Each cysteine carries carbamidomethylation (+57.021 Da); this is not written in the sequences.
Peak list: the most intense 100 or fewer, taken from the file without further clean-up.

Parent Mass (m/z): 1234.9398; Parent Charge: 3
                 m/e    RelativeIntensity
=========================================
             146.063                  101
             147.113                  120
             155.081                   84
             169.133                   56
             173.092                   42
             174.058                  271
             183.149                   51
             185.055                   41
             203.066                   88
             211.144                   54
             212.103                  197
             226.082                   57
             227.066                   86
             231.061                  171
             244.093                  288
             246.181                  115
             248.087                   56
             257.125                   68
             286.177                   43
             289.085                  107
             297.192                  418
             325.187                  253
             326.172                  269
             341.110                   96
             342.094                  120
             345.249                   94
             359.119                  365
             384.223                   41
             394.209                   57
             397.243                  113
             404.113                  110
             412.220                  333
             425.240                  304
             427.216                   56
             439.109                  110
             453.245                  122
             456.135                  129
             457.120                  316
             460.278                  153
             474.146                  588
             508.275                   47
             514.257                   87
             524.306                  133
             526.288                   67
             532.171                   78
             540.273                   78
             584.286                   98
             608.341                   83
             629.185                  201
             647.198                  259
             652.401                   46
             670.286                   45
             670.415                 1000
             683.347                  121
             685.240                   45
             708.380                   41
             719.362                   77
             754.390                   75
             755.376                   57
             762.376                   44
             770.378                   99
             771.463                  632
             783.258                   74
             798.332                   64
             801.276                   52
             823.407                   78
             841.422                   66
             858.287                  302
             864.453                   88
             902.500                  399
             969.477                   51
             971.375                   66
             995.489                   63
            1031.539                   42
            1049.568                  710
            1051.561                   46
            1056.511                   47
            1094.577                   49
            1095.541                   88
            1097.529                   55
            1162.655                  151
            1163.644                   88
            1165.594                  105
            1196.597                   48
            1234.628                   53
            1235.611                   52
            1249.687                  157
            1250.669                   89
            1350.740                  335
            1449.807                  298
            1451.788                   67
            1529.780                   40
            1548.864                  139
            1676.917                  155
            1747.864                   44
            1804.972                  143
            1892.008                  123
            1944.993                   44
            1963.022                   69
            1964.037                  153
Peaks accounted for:
147.113 → y1 +K
246.181 → y2 +V
345.249 → y3 +V
460.278 → y4 +D
670.415 → y6 +PL
771.463 → y7 +T
902.500 → y8 +M
1049.568 → y9 +F
1162.655 → y10 +L
1249.687 → y11 +S
1350.740 → y12 +T
1449.807 → y13 +V
1548.864 → y14 +V
1676.917 → y16 +GA
1804.972 → y18 +GA
1892.008 → y19 +S
1451.788 → y29²⁺
174.058 → b1 +(ac)-M
289.085 → b2 +D
404.113 → b3 +D
532.171 → b4 +Q
647.198 → b5 +D
801.276 → b7 +PG
858.287 → b8 +G
971.375 → b9 +I
652.401 → y6-H2O
629.185 → b5-H2O
783.258 → b7-H2O
146.063 → a1
155.081 → int PG
183.149 → int PL-CO
203.066 → int DD-CO
211.144 → int PL
212.103 → int PGG
231.061 → int DD
244.093 → int DQ
257.125 → int QQ
325.187 → int PVQ
326.172 → int PLD
359.119 → int DDQ
397.243 → int ISPV
412.220 → int SPVQ
425.240 → int PLDV
427.216 → int TPLD
453.245 → int PVQQ
474.146 → int DDQD
524.306 → int PLDVV
584.286 → int PVQQM
Best candidate: (ac)-MDDQDPGGISPVQQMVASGAGAVVTSLFMTPLDVVK 99%
PTMs: acetylation on the N-terminus | Elemental formula: C160H260N40O54S3 | Calculated mass: 3701.7991 Da | Share of listed intensity explained: 71% | Taxon: Cricetulus griseus | Precursor neutral mass: 3701.798 Da

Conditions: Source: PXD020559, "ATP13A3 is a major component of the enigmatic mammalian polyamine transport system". Organism(s): Cricetulus griseus. The study asks why mutant Chinese hamster ovary cells (CHO-MG) take up less polyamine and resist the polyamine synthesis inhibitor MGBG. Label-free membrane proteomics compared four biological replicates each of wild-type CHO and CHO-MG cells, alongside genome sequencing and knockdown or complementation of ATP13A3. Membrane fractions solubilised with amphipol A8-35, reduced with DTT, alkylated with iodoacetamide, trypsin digested; label-free nano LC-MS/MS (uPAC column, Ultimate 3000) on a Q Exactive HF, HCD fragmentation, processed with MaxQuant. Experimental condition: strain: CHO cells; material: cells; extract: membrane fraction. The proteins underwent trypsin digestion. The mass spectrometer used for acquisition was Q Exactive HF. Processing: isotope clusters collapsed and converted to charge 1; other peaks left as measured.